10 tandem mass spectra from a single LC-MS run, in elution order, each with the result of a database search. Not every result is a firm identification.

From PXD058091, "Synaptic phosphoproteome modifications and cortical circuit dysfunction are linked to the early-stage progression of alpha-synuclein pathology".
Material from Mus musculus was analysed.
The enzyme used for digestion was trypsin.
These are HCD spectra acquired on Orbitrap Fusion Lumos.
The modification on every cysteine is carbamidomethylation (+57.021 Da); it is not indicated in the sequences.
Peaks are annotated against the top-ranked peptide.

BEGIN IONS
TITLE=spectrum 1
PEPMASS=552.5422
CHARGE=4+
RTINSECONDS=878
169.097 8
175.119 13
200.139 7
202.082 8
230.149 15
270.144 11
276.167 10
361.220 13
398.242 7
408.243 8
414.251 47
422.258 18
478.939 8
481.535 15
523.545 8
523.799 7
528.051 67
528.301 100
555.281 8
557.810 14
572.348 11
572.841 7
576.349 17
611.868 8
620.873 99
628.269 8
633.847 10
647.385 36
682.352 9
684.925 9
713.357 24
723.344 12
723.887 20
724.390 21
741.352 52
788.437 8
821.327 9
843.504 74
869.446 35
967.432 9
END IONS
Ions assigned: 169.097 int PA, 175.119 y1, 230.149 int TK, 270.144 int PAT, 361.220 y3, 398.242 int KPAT, 414.251 y12+++, 422.258 y8++, 528.051 precursor-H3PO4++++, 528.301 precursor-H3PO4++++ M+1, 572.348 y11++, 576.349 y5, 611.868 y12-H2O++, 620.873 y12++, 628.269 b6-H3PO4, 633.847 b12-H3PO4++, 647.385 y6, 684.925 y13++, 741.352 b7-H3PO4, 821.327 b7-H2O, 843.504 y8, 869.446 b8-H3PO4, 967.432 b8
Candidates:
1) ADS(+79.97)RESLKPATKPVASKSVR (prob. 50%)
2) ADSRES(+79.97)LKPATKPVASKSVR (prob. 40%)
Too few site-determining ions to place the modification firmly.
Protein match: Microtubule-associated protein 1B (Map1b, P14873); Precursor neutral mass: 2206.140 Da

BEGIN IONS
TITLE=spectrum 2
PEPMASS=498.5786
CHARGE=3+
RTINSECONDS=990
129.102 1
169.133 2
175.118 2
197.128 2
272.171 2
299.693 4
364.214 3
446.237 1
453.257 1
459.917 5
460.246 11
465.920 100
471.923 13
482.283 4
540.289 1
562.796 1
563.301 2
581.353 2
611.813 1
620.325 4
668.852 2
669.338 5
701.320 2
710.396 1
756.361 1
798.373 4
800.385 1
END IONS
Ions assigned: 175.118 y1, 272.171 y2, 299.693 y5++, 364.214 y6++, 453.257 b4-H3PO4, 465.920 precursor-H3PO4+++, 482.283 y4-NH3, 540.289 b5-H3PO4, 562.796 b10-H3PO4++, 563.301 y10-H3PO4++, 581.353 y5-NH3, 620.325 y11-H3PO4++, 669.338 b6-H3PO4, 710.396 y6-NH3, 798.373 b7-H3PO4
Candidates:
1) RNLS(+79.97)SEEVARPR (prob. 70%)
2) RNLSS(+79.97)EEVARPR (prob. 25%)
Too few site-determining ions to place the modification firmly.
Protein match: SH3-containing GRB2-like protein 3-interacting protein 1 (Sgip1, Q8VD37); Precursor neutral mass: 1492.714 Da

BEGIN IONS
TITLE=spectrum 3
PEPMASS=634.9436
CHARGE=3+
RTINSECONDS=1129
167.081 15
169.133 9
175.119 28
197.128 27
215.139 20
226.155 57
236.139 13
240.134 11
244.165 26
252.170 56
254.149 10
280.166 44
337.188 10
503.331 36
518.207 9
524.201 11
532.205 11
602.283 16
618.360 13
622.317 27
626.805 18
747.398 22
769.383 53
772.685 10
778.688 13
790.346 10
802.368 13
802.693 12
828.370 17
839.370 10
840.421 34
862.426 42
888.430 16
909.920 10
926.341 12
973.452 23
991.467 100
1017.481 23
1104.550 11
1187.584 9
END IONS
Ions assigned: 175.119 y1, 226.155 b2, 532.205 b9++, 602.283 precursor-H3PO4+++, 622.317 y6, 769.383 y7, 790.346 y15-H3PO4++, 828.370 b8-H3PO4, 840.421 y8, 926.341 b8
Candidates:
1) KPNS(+79.97)MSSNHAFSTSATR (prob. 35%)
2) KPNSMS(+79.97)SNHAFSTSATR (prob. 30%)
3) KPNSMSS(+79.97)NHAFSTSATR (prob. 20%)
Too few site-determining ions to place the modification firmly.
Protein match: Neurotensin receptor type 1 (Ntsr1, O88319); Precursor neutral mass: 1901.809 Da

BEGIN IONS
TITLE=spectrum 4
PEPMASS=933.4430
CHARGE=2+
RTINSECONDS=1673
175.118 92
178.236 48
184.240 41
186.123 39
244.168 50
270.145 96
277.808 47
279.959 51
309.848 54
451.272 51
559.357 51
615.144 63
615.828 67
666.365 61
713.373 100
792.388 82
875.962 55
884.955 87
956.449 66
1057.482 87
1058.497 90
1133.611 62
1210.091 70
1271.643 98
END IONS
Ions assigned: 175.118 y1, 186.123 b2, 713.373 y6, 956.449 y8, 1057.482 y9, 1271.643 y11
Candidates:
1) GKS(+79.97)LETLTQDHSNTVR (prob. 90%)
Formula: C73H125N24O31P; Monoisotopic mass: 1864.8680 Da; Intensity explained: 30%; Protein match: Sodium leak channel NALCN (Nalcn, Q8BXR5); Precursor neutral mass: 1864.871 Da; Residues whose order the peaks leave open: G1-K2, S3-E5, T6-L7, Q9-D10, H11-V15

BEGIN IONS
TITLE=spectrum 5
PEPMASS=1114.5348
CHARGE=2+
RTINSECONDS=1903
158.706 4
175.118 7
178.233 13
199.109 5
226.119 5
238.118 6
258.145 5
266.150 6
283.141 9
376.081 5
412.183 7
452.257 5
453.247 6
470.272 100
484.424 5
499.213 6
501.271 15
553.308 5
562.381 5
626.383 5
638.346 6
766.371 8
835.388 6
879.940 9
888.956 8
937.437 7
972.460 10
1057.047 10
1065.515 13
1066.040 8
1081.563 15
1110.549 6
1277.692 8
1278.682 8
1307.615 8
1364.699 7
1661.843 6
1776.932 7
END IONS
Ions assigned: 175.118 y1, 199.109 int PT, 226.119 int APG, 266.150 b3-H2O, 283.141 int PGQ, 412.183 int PGQE, 453.247 y4-NH3, 470.272 y4, 499.213 int PGQES, 553.308 y5-H3PO4, 638.346 int PVPDTK, 766.371 b8, 835.388 b9-H2O, 937.437 y17++, 1081.563 y10-H3PO4, 1277.692 y12-H3PO4, 1364.699 y13-H3PO4
Candidates:
1) VPSAPGQESPVPDTKST(+79.97)PPTR (prob. 80%)
2) other (prob. 20%)
Precursor neutral mass: 2227.055 Da

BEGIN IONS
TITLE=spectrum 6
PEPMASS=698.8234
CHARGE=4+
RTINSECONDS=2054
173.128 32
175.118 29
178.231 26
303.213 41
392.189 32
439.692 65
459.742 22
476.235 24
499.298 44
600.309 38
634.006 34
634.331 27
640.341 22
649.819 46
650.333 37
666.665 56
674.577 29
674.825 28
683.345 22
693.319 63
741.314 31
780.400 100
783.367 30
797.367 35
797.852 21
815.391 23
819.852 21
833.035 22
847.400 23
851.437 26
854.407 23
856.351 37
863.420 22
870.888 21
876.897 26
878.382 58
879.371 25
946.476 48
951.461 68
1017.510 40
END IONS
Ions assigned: 175.118 y1, 392.189 y6++, 476.235 y8++, 783.367 y6, 854.407 y7, 870.888 b15++, 951.461 y8
Candidates:
1) RNSSPRS(+79.97)PTNSSEIFTPAHEENVR (prob. 25%)
2) RNSS(+79.97)PRSPTNSSEIFTPAHEENVR (prob. 20%)
3) RNSSPRSPTNSS(+79.97)EIFTPAHEENVR (prob. 10%)
4) RNSSPRSPTNS(+79.97)SEIFTPAHEENVR (prob. 10%)
5) other (prob. 35%)
Too few site-determining ions to place the modification firmly.
Precursor neutral mass: 2791.264 Da

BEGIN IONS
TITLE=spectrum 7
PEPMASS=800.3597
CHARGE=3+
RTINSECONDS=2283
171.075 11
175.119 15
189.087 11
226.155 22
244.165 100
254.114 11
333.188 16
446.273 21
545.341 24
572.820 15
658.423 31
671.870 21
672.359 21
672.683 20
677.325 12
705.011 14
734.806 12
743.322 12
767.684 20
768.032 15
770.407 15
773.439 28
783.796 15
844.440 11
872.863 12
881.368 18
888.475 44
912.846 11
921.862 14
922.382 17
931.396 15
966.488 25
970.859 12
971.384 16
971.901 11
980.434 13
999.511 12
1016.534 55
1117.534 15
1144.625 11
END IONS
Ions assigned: 171.075 b2-H2O, 175.119 y1, 189.087 b2, 333.188 y3, 446.273 y4, 545.341 y5, 572.820 y10++, 658.423 y6, 671.870 y12++, 677.325 y19+++, 770.407 y15-H3PO4++, 888.475 y8, 966.488 y19-H3PO4++, 999.511 y9-NH3, 1016.534 y9, 1144.625 y10
Candidates:
1) TST(+79.97)PTGHGAS(+79.97)PTKQDDLVISAR (prob. 85%)
2) TSTPT(+79.97)GHGAS(+79.97)PTKQDDLVISAR (prob. 5%)
Too few site-determining ions to place the modification firmly.
Formula: C93H157N29O41P2; Monoisotopic mass: 2398.0567 Da; Intensity explained: 43%; Protein match: Diacylglycerol lipase-alpha (Dagla, Q6WQJ1); Precursor neutral mass: 2398.057 Da; Residues whose order the peaks leave open: T1-S2, P4-S10, P11-T12, S20-A21

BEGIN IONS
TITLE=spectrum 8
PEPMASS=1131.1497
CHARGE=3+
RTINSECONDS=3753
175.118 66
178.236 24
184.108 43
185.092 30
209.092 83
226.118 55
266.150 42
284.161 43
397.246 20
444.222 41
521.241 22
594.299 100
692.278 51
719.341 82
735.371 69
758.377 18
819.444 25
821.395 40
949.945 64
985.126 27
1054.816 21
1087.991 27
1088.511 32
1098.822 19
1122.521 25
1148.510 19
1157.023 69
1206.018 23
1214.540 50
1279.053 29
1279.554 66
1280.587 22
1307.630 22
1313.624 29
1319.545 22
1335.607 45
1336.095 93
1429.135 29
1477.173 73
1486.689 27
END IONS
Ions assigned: 175.118 y1, 226.118 b2-NH3, 266.150 int PSV-H2O, 284.161 int PSV, 397.246 int PSVL, 444.222 y4, 735.371 y13++, 758.377 y7, 821.395 y15++, 949.945 y18++, 1087.991 y20++, 1122.521 y21-H3PO4++, 1206.018 y22-H3PO4++, 1313.624 y12
Candidates:
1) NKPSVLEDS(+79.97)S(+79.97)FEGAEGDRPEVTESINPGDR (prob. 40%)
2) NKPS(+79.97)VLEDSS(+79.97)FEGAEGDRPEVTESINPGDR (prob. 35%)
3) NKPS(+79.97)VLEDS(+79.97)SFEGAEGDRPEVTESINPGDR (prob. 15%)
Too few site-determining ions to place the modification firmly.
Protein match: Lysosomal-trafficking regulator (Lyst, P97412); Precursor neutral mass: 3390.427 Da

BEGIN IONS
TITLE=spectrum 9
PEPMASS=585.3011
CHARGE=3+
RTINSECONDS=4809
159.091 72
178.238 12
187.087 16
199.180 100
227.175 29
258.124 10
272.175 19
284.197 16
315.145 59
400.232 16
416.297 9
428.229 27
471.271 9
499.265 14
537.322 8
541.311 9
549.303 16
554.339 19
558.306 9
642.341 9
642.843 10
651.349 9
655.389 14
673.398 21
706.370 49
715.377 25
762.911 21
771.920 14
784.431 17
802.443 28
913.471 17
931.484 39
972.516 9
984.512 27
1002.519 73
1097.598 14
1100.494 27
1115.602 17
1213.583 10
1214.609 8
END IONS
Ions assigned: 159.091 imm(W), 199.180 a2, 227.175 b2, 258.124 int AW, 284.197 b3, 315.145 int GAW, 416.297 y3, 428.229 int LGAW, 541.311 b5, 558.306 y10-H3PO4++, 651.349 y11-H3PO4++, 673.398 y6-H3PO4, 715.377 y13-H3PO4++, 771.920 y14-H3PO4++, 802.443 y7-H3PO4, 931.484 y8-H3PO4, 1002.519 y9-H3PO4, 1100.494 y9, 1115.602 y10-H3PO4, 1213.583 y10
Candidates:
1) ILGAWLAEETSS(+79.97)LRK (prob. 50%)
2) ILGAWLAEETS(+79.97)SLRK (prob. 30%)
3) ILGAWLAEET(+79.97)SSLRK (prob. 15%)
Too few site-determining ions to place the modification firmly.
Protein match: Neurochondrin (Ncdn, Q9Z0E0); Precursor neutral mass: 1752.881 Da

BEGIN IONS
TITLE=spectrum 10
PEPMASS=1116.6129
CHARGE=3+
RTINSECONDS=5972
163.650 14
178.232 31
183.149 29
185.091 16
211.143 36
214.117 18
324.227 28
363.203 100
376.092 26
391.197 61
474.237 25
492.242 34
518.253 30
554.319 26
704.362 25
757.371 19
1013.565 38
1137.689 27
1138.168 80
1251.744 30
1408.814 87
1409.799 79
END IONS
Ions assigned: 324.227 int IPI, 376.092 b3, 391.197 b4-H3PO4, 492.242 b5-H3PO4, 518.253 y4, 554.319 int PIITE, 704.362 y6, 1013.565 y9, 1137.689 y21++, 1408.814 y13
Candidates:
1) (-17.03)-QPS(+79.97)ITTGVNIPIITELAKPGKLPLVSVNQEK (prob. 85%)
2) other (prob. 15%)
Formula: C148H252N37O48P; Monoisotopic mass: 3346.8153 Da; Intensity explained: 44%; Protein match: Calcium-activated potassium channel subunit alpha-1 (Kcnma1, Q08460); Precursor neutral mass: 3346.817 Da; Residues whose order the peaks leave open: Q1-S3, I4-I10, P11-K18, P19-L22, P23-V25, S26-V27, N28-K31